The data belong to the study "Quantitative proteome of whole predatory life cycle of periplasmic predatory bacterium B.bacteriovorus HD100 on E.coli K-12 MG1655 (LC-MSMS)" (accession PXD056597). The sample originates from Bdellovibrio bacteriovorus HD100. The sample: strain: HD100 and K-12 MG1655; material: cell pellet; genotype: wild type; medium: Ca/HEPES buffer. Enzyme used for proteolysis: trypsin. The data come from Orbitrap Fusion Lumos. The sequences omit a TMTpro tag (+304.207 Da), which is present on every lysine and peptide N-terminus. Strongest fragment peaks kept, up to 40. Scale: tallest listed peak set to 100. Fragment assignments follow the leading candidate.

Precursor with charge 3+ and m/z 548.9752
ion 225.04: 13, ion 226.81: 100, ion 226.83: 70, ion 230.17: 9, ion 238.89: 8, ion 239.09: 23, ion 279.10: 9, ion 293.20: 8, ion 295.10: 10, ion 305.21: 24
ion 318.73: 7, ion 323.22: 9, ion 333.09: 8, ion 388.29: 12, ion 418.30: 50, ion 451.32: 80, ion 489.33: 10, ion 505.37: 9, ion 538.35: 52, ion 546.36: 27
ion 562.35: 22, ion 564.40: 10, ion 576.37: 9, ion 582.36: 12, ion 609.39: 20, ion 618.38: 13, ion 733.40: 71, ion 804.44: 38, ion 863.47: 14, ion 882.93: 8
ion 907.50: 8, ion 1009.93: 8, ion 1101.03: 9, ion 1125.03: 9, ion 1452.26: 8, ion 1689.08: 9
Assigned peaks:
451.32	y1 +K
538.35	y2 +S
609.39	y3 +A
418.30	b1 +L
489.33	b2 +A
618.38	b3 +E
733.40	b4 +D
804.44	b5 +A
305.21	intact tag
First choice: LAEDAMTASK
Certainty: 99%
Chemical formula: C58[13C]14H123N13[15N]4O23S
Monoisotopic mass: 1643.9050 Da
Error: -0.7 ppm
Matched intensity: 44%
Bonds covered: 8 of 9
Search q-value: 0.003